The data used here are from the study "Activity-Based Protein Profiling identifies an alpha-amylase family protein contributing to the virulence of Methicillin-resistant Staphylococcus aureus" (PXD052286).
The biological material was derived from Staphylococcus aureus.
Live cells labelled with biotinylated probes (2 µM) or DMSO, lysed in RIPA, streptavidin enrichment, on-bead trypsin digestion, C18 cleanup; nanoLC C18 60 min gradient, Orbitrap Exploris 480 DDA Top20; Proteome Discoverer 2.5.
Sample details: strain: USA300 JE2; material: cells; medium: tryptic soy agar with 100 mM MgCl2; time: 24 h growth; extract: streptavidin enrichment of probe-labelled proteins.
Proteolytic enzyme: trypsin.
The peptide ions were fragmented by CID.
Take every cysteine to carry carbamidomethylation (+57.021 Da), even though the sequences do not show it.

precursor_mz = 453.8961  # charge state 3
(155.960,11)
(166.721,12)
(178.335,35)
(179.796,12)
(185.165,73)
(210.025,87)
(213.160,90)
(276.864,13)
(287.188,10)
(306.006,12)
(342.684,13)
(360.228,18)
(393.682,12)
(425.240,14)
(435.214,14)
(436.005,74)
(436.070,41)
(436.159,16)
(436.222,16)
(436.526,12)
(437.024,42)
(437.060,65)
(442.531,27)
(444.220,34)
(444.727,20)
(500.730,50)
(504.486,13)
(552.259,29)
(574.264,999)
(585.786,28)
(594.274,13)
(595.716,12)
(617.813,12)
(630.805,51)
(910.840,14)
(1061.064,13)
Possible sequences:
1. VLFVDDHEMVR (strong)
Mods: none
Elemental formula: C60H94N16O18S
Theoretical neutral mass: 1358.6653 Da
Error: +0.9 ppm
Cleavages seen: 4 of 10
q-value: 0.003
Source protein: Response regulator protein VraR (vraR, Q7A2Q1)
Matched peaks: 393.682 [y6 2+]; 500.730 [y8 2+]; 574.264 [y9 2+]; 630.805 [y10 2+]; 213.160 [b2]; 360.228 [b3]; 185.165 [a2]